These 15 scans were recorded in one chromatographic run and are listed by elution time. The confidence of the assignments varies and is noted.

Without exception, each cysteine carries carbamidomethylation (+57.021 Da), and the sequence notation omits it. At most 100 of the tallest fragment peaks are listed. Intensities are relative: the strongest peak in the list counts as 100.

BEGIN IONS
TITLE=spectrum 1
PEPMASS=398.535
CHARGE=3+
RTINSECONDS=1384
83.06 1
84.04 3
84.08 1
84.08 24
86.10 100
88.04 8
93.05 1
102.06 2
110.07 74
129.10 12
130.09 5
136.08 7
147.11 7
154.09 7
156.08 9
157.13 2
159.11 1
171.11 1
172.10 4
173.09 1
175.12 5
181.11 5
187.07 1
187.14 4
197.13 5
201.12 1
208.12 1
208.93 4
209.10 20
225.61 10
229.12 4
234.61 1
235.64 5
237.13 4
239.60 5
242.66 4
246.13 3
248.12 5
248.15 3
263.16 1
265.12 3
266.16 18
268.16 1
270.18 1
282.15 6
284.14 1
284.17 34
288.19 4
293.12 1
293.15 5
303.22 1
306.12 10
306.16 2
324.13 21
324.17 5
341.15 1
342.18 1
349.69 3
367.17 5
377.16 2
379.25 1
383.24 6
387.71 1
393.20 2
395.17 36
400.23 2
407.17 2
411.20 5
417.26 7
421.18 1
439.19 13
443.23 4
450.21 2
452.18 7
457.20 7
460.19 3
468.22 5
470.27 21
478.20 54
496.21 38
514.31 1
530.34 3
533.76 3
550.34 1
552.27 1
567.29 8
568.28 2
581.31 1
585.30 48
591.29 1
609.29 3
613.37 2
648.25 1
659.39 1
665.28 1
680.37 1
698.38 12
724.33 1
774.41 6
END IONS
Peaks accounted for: [(84.08, "immonium K-17"), (86.10, "immonium L/I"), (88.04, "immonium D"), (110.07, "immonium H"), (129.10, "y1-18"), (130.09, "y1-17"), (147.11, "y1"), (173.09, "internal-AT"), (181.11, "a2"), (187.07, "internal-AD"), (201.12, "internal-LD-28"), (209.10, "b2"), (229.12, "internal-LD"), (235.64, "y4(2+)"), (237.13, "internal-VH"), (239.60, "b5-18(2+)"), (266.16, "y2-18"), (284.17, "y2"), (293.15, "y5(2+)"), (306.12, "b3-18"), (306.16, "internal-SVH-18"), (324.13, "b3"), (324.17, "internal-SVH"), (349.69, "y6(2+)"), (367.17, "a4"), (377.16, "b4-18"), (383.24, "y3"), (395.17, "b4"), (439.19, "internal-DSVH"), (468.22, "a5"), (470.27, "y4"), (478.20, "b5-18"), (496.21, "b5"), (567.29, "y5-18"), (585.30, "y5"), (591.29, "b6-18"), (609.29, "b6"), (680.37, "y6-18"), (698.38, "y6"), (724.33, "b7")]
First choice: HADATLDSVHK (confidence 0.99)
Modifications: none
Calculated monoisotopic mass: 1192.5836 Da
Share of listed intensity explained: 78%
Source protein: Histidinol-phosphate aminotransferase (hisC, A0A9R0U7L1)

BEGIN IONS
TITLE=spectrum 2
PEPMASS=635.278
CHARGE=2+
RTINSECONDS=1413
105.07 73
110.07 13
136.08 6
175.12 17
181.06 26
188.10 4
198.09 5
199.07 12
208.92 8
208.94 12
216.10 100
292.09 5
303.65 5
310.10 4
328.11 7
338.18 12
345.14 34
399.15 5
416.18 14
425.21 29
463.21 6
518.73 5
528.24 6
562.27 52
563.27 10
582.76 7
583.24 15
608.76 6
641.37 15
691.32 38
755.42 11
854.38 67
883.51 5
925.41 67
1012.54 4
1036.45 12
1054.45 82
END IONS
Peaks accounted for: [(110.07, "immonium H"), (136.08, "immonium Y"), (175.12, "y1"), (188.10, "a2"), (198.09, "b2-18"), (199.07, "b2-17"), (216.10, "b2"), (328.11, "b3-17"), (338.18, "y2"), (345.14, "b3"), (399.15, "b4-17"), (416.18, "b4"), (425.21, "y3"), (463.21, "y7(2+)"), (518.73, "y8-18(2+)"), (562.27, "y4"), (582.76, "y9-18(2+)"), (583.24, "y9-17(2+)"), (691.32, "y5"), (854.38, "y6"), (925.41, "y7"), (1036.45, "y8-18"), (1054.45, "y8")]
First choice: SQEAYEHSYR (confidence 0.99)
Modifications: none
Calculated monoisotopic mass: 1268.5422 Da
Share of listed intensity explained: 76%
Source protein: Glutathione S-transferase (RAM_22090, A0A9R0U9Q5)

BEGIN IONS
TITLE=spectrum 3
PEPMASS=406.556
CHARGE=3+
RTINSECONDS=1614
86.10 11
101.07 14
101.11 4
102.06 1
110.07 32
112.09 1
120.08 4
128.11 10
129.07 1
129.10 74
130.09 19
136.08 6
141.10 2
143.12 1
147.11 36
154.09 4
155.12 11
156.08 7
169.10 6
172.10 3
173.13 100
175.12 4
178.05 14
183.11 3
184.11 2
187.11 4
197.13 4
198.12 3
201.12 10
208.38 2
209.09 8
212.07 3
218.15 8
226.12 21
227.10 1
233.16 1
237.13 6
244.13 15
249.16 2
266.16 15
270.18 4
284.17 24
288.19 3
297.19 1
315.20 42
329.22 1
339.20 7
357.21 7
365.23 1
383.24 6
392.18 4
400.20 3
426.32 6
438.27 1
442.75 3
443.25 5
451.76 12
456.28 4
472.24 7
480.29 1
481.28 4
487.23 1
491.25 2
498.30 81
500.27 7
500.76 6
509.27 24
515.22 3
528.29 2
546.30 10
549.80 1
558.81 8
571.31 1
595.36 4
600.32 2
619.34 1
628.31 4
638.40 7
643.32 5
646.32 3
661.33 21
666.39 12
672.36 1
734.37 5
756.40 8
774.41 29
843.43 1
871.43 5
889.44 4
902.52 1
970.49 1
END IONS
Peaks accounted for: [(86.10, "immonium L/I"), (101.11, "immonium K"), (110.07, "immonium H"), (129.10, "y1-18"), (130.09, "y1-17"), (136.08, "immonium Y"), (147.11, "y1"), (173.13, "a2"), (183.11, "b2-18"), (201.12, "b2"), (237.13, "internal-VH"), (244.13, "internal-DK"), (266.16, "y2-18"), (284.17, "y2"), (357.21, "internal-DKL"), (365.23, "y3-18"), (392.18, "internal-LDY"), (400.20, "internal-YVH"), (442.75, "y7-18(2+)"), (443.25, "y7-17(2+)"), (451.76, "y7(2+)"), (456.28, "internal-VDKL"), (472.24, "internal-DKLD"), (491.25, "internal-LDYV"), (500.27, "y8-18(2+)"), (500.76, "y8-17(2+)"), (509.27, "y8(2+)"), (515.22, "internal-DYVH"), (528.29, "y4-18"), (546.30, "y4"), (549.80, "y9-18(2+)"), (558.81, "y9(2+)"), (643.32, "y5-18"), (661.33, "y5"), (672.36, "b6"), (756.40, "y6-18"), (774.41, "y6"), (902.52, "y7")]
First choice: TVDKLDYVHK (confidence 0.99)
Modifications: none
Calculated monoisotopic mass: 1216.6452 Da
Share of listed intensity explained: 60%
Source protein: Elongation factor G (fusA, A0A9R0NRC4)
Looks chimeric with: RLLDPAK (2+, m/z 406.75): y2 218.15, y3 315.20, b4 498.30, b5 595.36, b6 666.39

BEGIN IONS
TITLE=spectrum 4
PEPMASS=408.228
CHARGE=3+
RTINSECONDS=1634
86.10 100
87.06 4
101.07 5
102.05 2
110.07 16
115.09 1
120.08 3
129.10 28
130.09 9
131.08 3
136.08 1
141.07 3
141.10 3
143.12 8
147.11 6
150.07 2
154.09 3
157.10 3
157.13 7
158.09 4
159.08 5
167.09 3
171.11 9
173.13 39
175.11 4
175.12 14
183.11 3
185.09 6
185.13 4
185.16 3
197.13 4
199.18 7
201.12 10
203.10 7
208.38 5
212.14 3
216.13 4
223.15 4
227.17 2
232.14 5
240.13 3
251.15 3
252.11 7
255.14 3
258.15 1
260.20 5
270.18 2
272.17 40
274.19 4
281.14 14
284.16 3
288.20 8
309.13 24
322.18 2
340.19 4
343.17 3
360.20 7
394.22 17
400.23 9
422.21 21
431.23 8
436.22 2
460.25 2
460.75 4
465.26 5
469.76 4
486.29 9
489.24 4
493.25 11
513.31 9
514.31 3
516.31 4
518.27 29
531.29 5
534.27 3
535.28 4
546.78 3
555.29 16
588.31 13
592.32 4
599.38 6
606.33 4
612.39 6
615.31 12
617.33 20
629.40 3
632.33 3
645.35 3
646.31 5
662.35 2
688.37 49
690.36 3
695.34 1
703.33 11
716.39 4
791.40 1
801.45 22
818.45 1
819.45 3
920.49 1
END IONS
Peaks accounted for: [(86.10, "immonium L/I"), (101.07, "immonium Q"), (110.07, "immonium H"), (131.08, "internal-SA-28"), (141.07, "internal-SA-18"), (143.12, "a2"), (157.13, "internal-IA-28"), (158.09, "y1-17"), (159.08, "internal-SA"), (171.11, "b2"), (175.12, "y1"), (185.13, "internal-IA"), (223.15, "internal-HI-28"), (232.14, "y2"), (251.15, "internal-HI"), (252.11, "internal-GGH"), (309.13, "internal-GGGH"), (322.18, "internal-HIA"), (343.17, "y3-17"), (360.20, "y3"), (394.22, "a5"), (422.21, "b5"), (431.23, "y4"), (460.75, "y9-18(2+)"), (469.76, "y9(2+)"), (518.27, "y5"), (546.78, "y12-17(2+)"), (555.29, "y12(2+)"), (606.33, "b7"), (617.33, "y6"), (688.37, "y7"), (801.45, "y8"), (920.49, "y9-18")]
First choice: LGGGHIAVSAQGR (confidence 0.99)
Modifications: none
Calculated monoisotopic mass: 1221.6578 Da
Share of listed intensity explained: 52%
Source protein: ESX secretion-associated protein EspG (RAM_26685, A0A9R0UAG2)

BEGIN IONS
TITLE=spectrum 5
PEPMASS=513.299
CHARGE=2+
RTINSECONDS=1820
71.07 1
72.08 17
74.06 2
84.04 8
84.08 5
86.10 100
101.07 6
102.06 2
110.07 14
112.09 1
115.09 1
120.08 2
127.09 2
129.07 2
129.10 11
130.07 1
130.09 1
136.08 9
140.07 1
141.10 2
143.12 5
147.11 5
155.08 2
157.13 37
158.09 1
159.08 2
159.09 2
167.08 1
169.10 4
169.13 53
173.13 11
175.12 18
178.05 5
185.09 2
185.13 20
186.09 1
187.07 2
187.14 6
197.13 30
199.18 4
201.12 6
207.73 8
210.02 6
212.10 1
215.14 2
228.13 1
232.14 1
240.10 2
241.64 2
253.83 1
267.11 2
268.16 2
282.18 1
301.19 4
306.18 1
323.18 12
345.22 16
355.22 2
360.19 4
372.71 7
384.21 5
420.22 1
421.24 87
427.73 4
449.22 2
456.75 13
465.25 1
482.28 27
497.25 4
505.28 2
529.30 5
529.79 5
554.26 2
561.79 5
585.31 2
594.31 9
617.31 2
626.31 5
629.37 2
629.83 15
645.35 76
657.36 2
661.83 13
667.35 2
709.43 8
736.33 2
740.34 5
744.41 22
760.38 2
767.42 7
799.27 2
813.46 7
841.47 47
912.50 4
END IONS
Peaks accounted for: [(72.08, "immonium V"), (86.10, "immonium L/I"), (110.07, "immonium H"), (112.09, "immonium R-17"), (136.08, "immonium Y"), (141.10, "internal-AP-28"), (157.13, "a2"), (158.09, "y1-17"), (169.10, "internal-AP"), (169.13, "internal-PV-28"), (175.12, "y1"), (185.13, "b2"), (197.13, "internal-PV"), (241.64, "y4(2+)"), (268.16, "internal-APV"), (282.18, "b3"), (323.18, "y5(2+)"), (345.22, "y3"), (360.19, "internal-PVY"), (372.71, "y6(2+)"), (421.24, "y7(2+)"), (456.75, "y8(2+)"), (465.25, "y4-17"), (482.28, "y4"), (497.25, "internal-PVYH"), (645.35, "y5"), (667.35, "internal-PVYHGI"), (744.41, "y6"), (841.47, "y7"), (912.50, "y8")]
First choice: IAPVYHGIR (confidence 0.99)
Modifications: none
Calculated monoisotopic mass: 1024.5818 Da
Share of listed intensity explained: 72%
Source protein: UDP-N-acetylglucosamine 2-epimerase (RAM_45705, A0A9R0UE48)

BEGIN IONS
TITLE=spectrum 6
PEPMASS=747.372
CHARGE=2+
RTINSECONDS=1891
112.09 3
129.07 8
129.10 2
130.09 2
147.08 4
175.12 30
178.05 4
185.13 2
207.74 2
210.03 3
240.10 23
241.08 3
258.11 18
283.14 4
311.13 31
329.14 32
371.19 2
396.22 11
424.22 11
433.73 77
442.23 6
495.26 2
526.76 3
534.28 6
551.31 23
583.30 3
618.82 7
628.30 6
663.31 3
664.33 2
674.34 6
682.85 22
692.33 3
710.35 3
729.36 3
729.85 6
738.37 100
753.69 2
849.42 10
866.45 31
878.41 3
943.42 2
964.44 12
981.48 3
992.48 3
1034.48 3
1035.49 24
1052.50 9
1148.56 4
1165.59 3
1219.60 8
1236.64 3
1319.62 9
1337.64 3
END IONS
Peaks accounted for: [(112.09, "immonium R-17"), (175.12, "y1"), (185.13, "internal-AI"), (240.10, "b2-18"), (241.08, "b2-17"), (258.11, "b2"), (311.13, "b3-18"), (329.14, "b3"), (371.19, "internal-AIAD"), (424.22, "b4-18"), (433.73, "y7(2+)"), (442.23, "b4"), (495.26, "b5-18"), (526.76, "y9(2+)"), (534.28, "y4-17"), (551.31, "y4"), (583.30, "y10(2+)"), (618.82, "y11(2+)"), (628.30, "b6"), (663.31, "y5-17"), (674.34, "y12-17(2+)"), (682.85, "y12(2+)"), (738.37, "precursor-18(2+)"), (849.42, "y7-17"), (866.45, "y7"), (964.44, "y8-17"), (981.48, "y8"), (1035.49, "y9-17"), (1052.50, "y9"), (1148.56, "y10-17"), (1165.59, "y10"), (1219.60, "y11-17"), (1236.64, "y11"), (1319.62, "b12")]
First choice: EQAIADSVEGYRR (confidence 0.99)
Modifications: none
Calculated monoisotopic mass: 1492.7270 Da
Share of listed intensity explained: 88%
Source protein: Alpha/beta hydrolase (RAM_35650, A0A9R0P3H1)

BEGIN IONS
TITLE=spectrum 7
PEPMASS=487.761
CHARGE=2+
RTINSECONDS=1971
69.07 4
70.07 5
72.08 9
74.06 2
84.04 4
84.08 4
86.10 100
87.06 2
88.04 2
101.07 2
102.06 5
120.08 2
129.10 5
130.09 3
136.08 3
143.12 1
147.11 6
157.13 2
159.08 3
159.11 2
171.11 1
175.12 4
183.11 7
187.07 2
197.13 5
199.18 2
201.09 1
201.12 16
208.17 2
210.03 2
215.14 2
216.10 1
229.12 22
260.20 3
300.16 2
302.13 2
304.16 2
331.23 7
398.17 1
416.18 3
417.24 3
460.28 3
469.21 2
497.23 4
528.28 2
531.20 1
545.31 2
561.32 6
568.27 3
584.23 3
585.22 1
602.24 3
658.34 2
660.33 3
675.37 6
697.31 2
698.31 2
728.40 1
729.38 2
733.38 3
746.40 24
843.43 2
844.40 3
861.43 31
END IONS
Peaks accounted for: [(74.06, "immonium T"), (84.04, "immonium E-18"), (84.08, "immonium K-17"), (86.10, "immonium L/I"), (87.06, "immonium N"), (88.04, "immonium D"), (102.06, "immonium E"), (129.10, "y1-18"), (130.09, "y1-17"), (147.11, "y1"), (159.08, "internal-DA-28"), (187.07, "internal-DA"), (201.09, "internal-EA"), (201.12, "a2"), (216.10, "internal-NT"), (229.12, "b2"), (260.20, "y2"), (300.16, "b3"), (302.13, "internal-TEA"), (331.23, "y3"), (416.18, "internal-ANTE"), (460.28, "y4"), (497.23, "b5-18"), (561.32, "y5"), (658.34, "y6-17"), (675.37, "y6"), (697.31, "b7-18"), (728.40, "y7-18"), (729.38, "y7-17"), (746.40, "y7"), (844.40, "y8-17"), (861.43, "y8")]
First choice: IDANTEALK (confidence 0.99)
Modifications: none
Calculated monoisotopic mass: 973.5080 Da
Share of listed intensity explained: 76%
Source protein: PA containing protein (RAM_04395, A0A9R0U696)

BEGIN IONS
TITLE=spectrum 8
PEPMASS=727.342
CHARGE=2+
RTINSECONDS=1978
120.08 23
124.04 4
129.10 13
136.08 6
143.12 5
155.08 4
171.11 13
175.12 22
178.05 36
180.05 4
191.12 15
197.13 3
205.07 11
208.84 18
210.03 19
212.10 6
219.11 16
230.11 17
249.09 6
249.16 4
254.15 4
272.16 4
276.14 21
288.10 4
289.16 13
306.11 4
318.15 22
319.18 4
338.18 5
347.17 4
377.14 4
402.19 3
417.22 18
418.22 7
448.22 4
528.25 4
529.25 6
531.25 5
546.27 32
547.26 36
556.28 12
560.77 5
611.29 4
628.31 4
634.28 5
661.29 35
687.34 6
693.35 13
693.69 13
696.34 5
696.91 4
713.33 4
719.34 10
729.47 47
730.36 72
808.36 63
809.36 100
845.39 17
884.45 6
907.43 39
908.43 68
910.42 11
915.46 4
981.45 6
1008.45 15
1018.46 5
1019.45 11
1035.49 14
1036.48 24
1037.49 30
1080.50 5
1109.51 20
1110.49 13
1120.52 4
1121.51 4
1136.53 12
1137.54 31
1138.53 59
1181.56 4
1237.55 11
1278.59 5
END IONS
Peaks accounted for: [(120.08, "immonium F"), (143.12, "a2"), (171.11, "b2"), (175.12, "y1"), (254.15, "b3-64"), (288.10, "internal-GM(+15.99)T-18"), (289.16, "y2"), (306.11, "internal-GM(+15.99)T"), (318.15, "b3"), (417.22, "y3"), (528.25, "y4-18"), (529.25, "b5-18"), (546.27, "y4"), (547.26, "b5"), (628.31, "b6-18"), (661.29, "y5"), (808.36, "y6"), (907.43, "y7"), (908.43, "b8"), (1018.46, "y8-17"), (1019.45, "b9-18"), (1035.49, "y8"), (1136.53, "y9")]
First choice: LGM(+15.99)TQVFDEQNR (confidence 0.99)
Modifications: oxidation on M3
Calculated monoisotopic mass: 1452.6667 Da
Share of listed intensity explained: 36%
Source protein: Large ribosomal subunit protein uL3 (rplC, A0A9R0NRA0)
Looks chimeric with: FAGATYDPASHYR (2+, m/z 728.34): b2 219.11, b3 276.14, y2 338.18, b4 347.17, b5 448.22, y6 730.36, y7 845.39, y8 1008.45, y9 1109.51

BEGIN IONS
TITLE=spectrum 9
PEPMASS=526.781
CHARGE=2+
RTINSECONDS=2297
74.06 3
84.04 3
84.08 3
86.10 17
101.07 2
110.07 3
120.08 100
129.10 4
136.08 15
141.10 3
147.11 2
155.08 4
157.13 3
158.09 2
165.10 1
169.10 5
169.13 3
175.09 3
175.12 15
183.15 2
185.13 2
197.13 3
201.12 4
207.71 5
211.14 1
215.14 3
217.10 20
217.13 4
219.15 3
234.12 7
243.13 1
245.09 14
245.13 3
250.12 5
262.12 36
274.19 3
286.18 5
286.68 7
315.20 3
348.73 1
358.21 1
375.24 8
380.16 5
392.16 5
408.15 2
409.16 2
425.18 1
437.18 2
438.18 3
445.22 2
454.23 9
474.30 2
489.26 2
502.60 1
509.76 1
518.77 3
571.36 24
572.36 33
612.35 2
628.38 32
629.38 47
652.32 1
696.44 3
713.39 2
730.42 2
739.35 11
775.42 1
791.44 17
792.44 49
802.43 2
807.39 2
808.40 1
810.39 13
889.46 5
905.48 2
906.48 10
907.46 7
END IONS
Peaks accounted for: [(74.06, "immonium T"), (120.08, "immonium F"), (136.08, "immonium Y"), (155.08, "internal-GP"), (158.09, "y1-17"), (169.13, "internal-PV-28"), (175.12, "y1"), (197.13, "internal-PV"), (201.12, "internal-VT"), (234.12, "a2"), (245.09, "b2-17"), (262.12, "b2"), (274.19, "y2"), (286.18, "y5(2+)"), (358.21, "y3-17"), (375.24, "y3"), (408.15, "b3-17"), (425.18, "b3"), (474.30, "y4"), (571.36, "y5"), (628.38, "y6"), (791.44, "y7"), (905.48, "y8")]
First choice: FNYGPVTVR (confidence 0.99)
Modifications: none
Calculated monoisotopic mass: 1051.5451 Da
Share of listed intensity explained: 47%
Source protein: Peptidyl-prolyl cis-trans isomerase (RAM_10325, A0A9R0NTZ7)

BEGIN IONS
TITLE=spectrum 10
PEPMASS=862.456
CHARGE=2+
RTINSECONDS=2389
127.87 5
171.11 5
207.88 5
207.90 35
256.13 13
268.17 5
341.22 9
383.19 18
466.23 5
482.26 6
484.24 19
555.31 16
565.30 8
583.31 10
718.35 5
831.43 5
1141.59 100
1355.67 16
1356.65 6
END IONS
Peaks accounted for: [(171.11, "a2"), (256.13, "b3"), (268.17, "internal-PGI"), (383.19, "internal-PGID"), (466.23, "b5-18"), (482.26, "internal-PGIDV"), (484.24, "b5"), (555.31, "a6"), (565.30, "b6-18"), (583.31, "b6"), (718.35, "y7"), (831.43, "y8"), (1141.59, "y12"), (1355.67, "y14")]
First choice: TPGIDVPAAALSGGNQQK (confidence 0.90)
Modifications: none
Calculated monoisotopic mass: 1722.8901 Da
Share of listed intensity explained: 79%
Source protein: Sugar ABC transporter ATPase (RAM_04370, A0A9R0NRN0)

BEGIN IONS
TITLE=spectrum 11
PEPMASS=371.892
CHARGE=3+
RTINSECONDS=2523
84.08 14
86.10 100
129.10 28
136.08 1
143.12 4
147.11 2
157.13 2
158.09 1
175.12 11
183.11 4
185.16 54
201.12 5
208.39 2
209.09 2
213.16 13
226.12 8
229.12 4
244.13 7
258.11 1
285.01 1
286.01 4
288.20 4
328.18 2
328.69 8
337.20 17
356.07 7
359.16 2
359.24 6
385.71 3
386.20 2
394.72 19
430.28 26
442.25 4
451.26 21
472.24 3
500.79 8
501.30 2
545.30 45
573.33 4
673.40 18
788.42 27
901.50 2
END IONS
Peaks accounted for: [(84.08, "immonium K-17"), (86.10, "immonium L/I"), (158.09, "y1-17"), (175.12, "y1"), (185.16, "a2"), (201.12, "internal-LD-28"), (213.16, "b2"), (229.12, "internal-LD"), (244.13, "internal-DK"), (258.11, "internal-DAA"), (288.20, "y2"), (328.18, "internal-VLD"), (328.69, "y6-17(2+)"), (337.20, "y6(2+)"), (359.16, "internal-DKD"), (359.24, "y3"), (385.71, "y7-18(2+)"), (386.20, "y7-17(2+)"), (394.72, "y7(2+)"), (430.28, "y4"), (442.25, "y8-18(2+)"), (451.26, "y8(2+)"), (472.24, "internal-LDKD"), (500.79, "y9(2+)"), (545.30, "y5"), (673.40, "y6"), (788.42, "y7"), (901.50, "y8")]
First choice: LVLDKDAALR (confidence 0.99)
Modifications: none
Calculated monoisotopic mass: 1112.6554 Da
Share of listed intensity explained: 86%
Source protein: N5-carboxyaminoimidazole ribonucleotide mutase (purE, A0A9R0NRW8)

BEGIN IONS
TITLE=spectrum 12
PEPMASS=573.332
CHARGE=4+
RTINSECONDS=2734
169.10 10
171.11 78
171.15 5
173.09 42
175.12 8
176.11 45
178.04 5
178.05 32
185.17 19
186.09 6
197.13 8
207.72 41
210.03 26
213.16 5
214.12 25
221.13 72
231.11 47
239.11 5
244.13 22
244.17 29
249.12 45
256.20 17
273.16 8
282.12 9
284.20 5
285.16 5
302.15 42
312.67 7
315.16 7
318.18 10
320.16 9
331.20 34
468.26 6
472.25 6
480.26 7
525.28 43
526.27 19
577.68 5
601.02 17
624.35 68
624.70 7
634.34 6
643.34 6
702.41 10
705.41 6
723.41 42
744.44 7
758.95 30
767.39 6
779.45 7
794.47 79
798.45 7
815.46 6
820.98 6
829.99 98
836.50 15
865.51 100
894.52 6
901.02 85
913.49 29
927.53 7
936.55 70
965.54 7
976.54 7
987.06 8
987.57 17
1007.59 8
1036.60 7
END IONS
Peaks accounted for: [(171.11, "b2"), (173.09, "internal-TA"), (185.17, "internal-LV-28"), (213.16, "internal-LV"), (214.12, "internal-AAA"), (221.13, "internal-FT-28"), (231.11, "internal-FT-18"), (244.13, "internal-TAA"), (244.17, "y2"), (249.12, "internal-FT"), (282.12, "internal-GHS"), (285.16, "internal-AAAA"), (302.15, "internal-FTA-18"), (312.67, "y6(2+)"), (315.16, "internal-TAAA"), (318.18, "b3"), (320.16, "internal-FTA"), (331.20, "y3"), (468.26, "y4"), (472.25, "b5-18"), (525.28, "y5"), (601.02, "y19(3+)"), (624.35, "y6"), (624.70, "y20(3+)"), (702.41, "y14(2+)"), (705.41, "y7-18"), (723.41, "y7"), (758.95, "y15(2+)"), (794.47, "y16(2+)"), (820.98, "y17-18(2+)"), (829.99, "y17(2+)"), (836.50, "y8"), (865.51, "y18(2+)"), (901.02, "y19(2+)"), (927.53, "y20-18(2+)"), (936.55, "y20(2+)"), (987.06, "y21(2+)"), (987.57, "y21(2+) 13C"), (1036.60, "y10")]
First choice: AVFTAAAAAIRPGGSLLVVGHSPK (confidence 0.99)
Modifications: none
Calculated monoisotopic mass: 2289.2957 Da
Share of listed intensity explained: 78%
Source protein: Methyltransferase domain-containing protein (RAM_06735, A0A9R0U6Q4)

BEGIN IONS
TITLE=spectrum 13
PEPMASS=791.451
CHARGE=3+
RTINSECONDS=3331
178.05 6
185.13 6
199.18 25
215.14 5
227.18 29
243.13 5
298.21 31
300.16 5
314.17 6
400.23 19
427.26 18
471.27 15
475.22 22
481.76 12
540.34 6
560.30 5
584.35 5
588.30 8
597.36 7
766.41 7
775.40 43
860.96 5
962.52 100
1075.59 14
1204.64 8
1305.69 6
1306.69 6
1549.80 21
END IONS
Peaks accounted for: [(185.13, "internal-LA"), (199.18, "a2"), (215.14, "internal-LE-28"), (227.18, "b2"), (243.13, "internal-LE"), (298.21, "b3"), (300.16, "internal-ELG"), (314.17, "internal-ALE"), (400.23, "y3"), (427.26, "internal-LALE"), (471.27, "y4"), (475.22, "internal-PFTE"), (481.76, "y9(2+)"), (540.34, "b5"), (584.35, "y5"), (588.30, "internal-PFTEL"), (766.41, "y14-18(2+)"), (775.40, "y14(2+)"), (962.52, "y9"), (1075.59, "y10"), (1204.64, "y11"), (1305.69, "y12"), (1306.69, "y12 13C"), (1549.80, "y14")]
First choice: ILALELGLPFTELPGSHLAPQR (confidence 0.99)
Modifications: none
Calculated monoisotopic mass: 2371.3264 Da
Share of listed intensity explained: 95%
Source protein: Hydrolase (RAM_12955, A0A9R0U7X5)

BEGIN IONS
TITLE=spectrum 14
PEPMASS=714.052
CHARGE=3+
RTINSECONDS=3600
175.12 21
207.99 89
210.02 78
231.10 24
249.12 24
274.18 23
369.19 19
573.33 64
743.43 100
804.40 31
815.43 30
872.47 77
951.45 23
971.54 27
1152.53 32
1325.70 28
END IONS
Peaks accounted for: [(175.12, "y1"), (274.18, "y2"), (573.33, "y5"), (743.43, "y7"), (815.43, "b8"), (872.47, "y8"), (971.54, "y9"), (1325.70, "y13")]
First choice: AVELAAM(+15.99)IPDAAVEGLGIEVR (confidence 0.90)
Modifications: oxidation on M7
Calculated monoisotopic mass: 2139.1246 Da
Share of listed intensity explained: 54%
Source protein: YCII-related domain-containing protein (RAM_35290, A0A9R0P3I4)

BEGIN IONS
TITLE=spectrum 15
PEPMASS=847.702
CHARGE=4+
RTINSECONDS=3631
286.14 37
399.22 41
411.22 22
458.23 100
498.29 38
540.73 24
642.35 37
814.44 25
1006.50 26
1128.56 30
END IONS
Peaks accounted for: [(286.14, "b3"), (399.22, "b4"), (411.22, "internal-PVDV"), (458.23, "y4"), (498.29, "b5"), (642.35, "y6"), (814.44, "y8")]
First choice: GVELVLPVDVLAATGFAADAEHEVVAATAIPADR (confidence 0.60)

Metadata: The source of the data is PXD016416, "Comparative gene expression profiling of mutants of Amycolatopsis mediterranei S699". The sample derives from Amycolatopsis mediterranei S699. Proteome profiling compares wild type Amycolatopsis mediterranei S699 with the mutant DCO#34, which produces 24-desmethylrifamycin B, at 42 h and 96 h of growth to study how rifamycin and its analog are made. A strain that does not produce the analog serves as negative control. Recorded for this sample: material: cells. The proteins were cleaved with trypsin. Analysis was carried out on Q Exactive.